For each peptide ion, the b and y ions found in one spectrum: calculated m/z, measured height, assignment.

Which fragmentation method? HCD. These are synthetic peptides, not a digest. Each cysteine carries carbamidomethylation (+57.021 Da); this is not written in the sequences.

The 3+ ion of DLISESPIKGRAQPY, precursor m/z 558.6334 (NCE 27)
182.081:2 <y1>; 229.118:33 <b2>; 279.134:13 <y2>; 342.202:5 <b3>
407.193:1 <y3>; 410.227:1 <y7++>; 429.234:1 <b4>; 466.769:1 <y8++>
515.296:4 <y9++>; 558.812:18 <y10++>; 623.333:7 <y11++>; 634.331:1 <y5>
666.849:90 <y12++>; 691.352:2 <y6>; 698.383:2 <b13++>; 723.391:100 <y13++>
819.447:1 <y7>; 1029.584:1 <y9>; 1116.616:1 <y10>

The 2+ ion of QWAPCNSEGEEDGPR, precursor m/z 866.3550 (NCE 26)
315.145:28 <b2>; 329.193:19 <y3>; 386.182:40 <b3>; 444.220:4 <y4>
573.263:3 <y5>; 625.241:3 <y11++>; 673.768:100 <y12++>; 702.305:2 <y6>
709.286:33 <y13++>; 759.327:12 <y7>; 888.369:6 <y8>; 975.401:8 <y9>
1089.444:12 <y10>; 1249.475:4 <y11>; 1346.528:84 <y12>; 1417.565:23 <y13>

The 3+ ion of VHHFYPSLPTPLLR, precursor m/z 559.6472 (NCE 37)
175.119:12 <y1>; 237.135:9 <b2>; 249.674:12 <y4++>; 288.203:4 <y2>
342.666:2 <b5++>; 348.724:7 <y6++>; 374.194:27 <b3>; 391.193:3 <b6++>
401.287:5 <y3>; 434.709:2 <b7++>; 491.251:1 <b8++>; 498.340:73 <y4>
521.262:18 <b4>; 599.388:14 <y5>; 684.325:28 <b5>; 696.440:100 <y6>
781.378:1 <b6>; 809.524:2 <y7>; 868.410:4 <b7>; 896.556:4 <y8>
981.494:2 <b8>; 993.609:3 <y9>

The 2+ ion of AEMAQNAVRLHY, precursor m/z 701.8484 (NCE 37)
182.081:24 <y1>; 201.087:100 <b2>; 319.140:43 <y2>; 332.127:31 <b3>
403.165:6 <b4>; 432.224:6 <y3>; 588.325:19 <y4>; 687.394:19 <y5>
758.431:24 <y6>; 872.474:58 <y7>; 971.473:16 <b9>; 1000.532:40 <y8>
1071.569:44 <y9>; 1202.610:18 <y10>

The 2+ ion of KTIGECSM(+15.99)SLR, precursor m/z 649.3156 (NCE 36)
175.119:33 <y1>; 230.150:30 <b2>; 288.203:5 <y2>; 343.234:6 <b3>
375.235:14 <y3>; 529.298:6 <b5>; 609.302:18 <y5>; 769.333:29 <y6>
955.397:100 <y8>; 1068.481:53 <y9>; 1169.529:32 <y10>